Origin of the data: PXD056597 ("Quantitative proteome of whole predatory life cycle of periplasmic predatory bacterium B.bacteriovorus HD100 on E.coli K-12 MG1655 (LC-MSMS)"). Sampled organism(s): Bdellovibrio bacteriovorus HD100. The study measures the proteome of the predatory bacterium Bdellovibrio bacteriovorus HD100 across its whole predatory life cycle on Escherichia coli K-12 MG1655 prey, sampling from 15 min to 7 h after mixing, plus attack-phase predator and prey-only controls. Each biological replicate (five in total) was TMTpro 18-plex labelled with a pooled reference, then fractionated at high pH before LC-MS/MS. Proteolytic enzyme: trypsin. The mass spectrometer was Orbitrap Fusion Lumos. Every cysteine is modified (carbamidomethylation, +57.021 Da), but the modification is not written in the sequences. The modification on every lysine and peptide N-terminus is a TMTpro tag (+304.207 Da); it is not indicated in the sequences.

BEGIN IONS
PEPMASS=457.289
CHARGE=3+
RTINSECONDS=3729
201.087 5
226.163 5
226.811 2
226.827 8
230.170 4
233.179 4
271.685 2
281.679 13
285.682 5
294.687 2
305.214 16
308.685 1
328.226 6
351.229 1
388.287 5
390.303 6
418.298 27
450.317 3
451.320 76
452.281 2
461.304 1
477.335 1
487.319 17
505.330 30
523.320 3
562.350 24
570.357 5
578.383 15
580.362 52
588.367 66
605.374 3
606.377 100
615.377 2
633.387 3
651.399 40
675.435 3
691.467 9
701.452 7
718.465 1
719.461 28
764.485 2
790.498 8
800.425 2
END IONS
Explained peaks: 201.087 is internal AE | 226.163 is y1^2 | 281.679 is y2-18^2 | 305.214 is cleaved tag | 390.303 is a1 | 418.298 is b1 | 451.320 is y1 | 477.335 is a2 | 487.319 is b2-18 | 505.330 is b2 | 562.350 is y2-18 | 578.383 is a3 | 580.362 is y2 | 588.367 is b3-18 | 606.377 is b3 | 633.387 is y3-18 | 651.399 is y3 | 691.467 is a4 | 701.452 is b4-18 | 719.461 is b4 | 764.485 is y4 | 790.498 is b5
Putative IDs:
* LSTLAEK (confident, 99%)
Mods: only the fixed ones
Molecular formula: C49[13C]14H110N10[15N]4O18
Monoisotopic mass: 1368.8474 Da
Share of listed intensity explained: 89%
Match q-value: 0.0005
Taxon: Bdellovibrio bacteriovorus
Precursor neutral mass: 1368.845 Da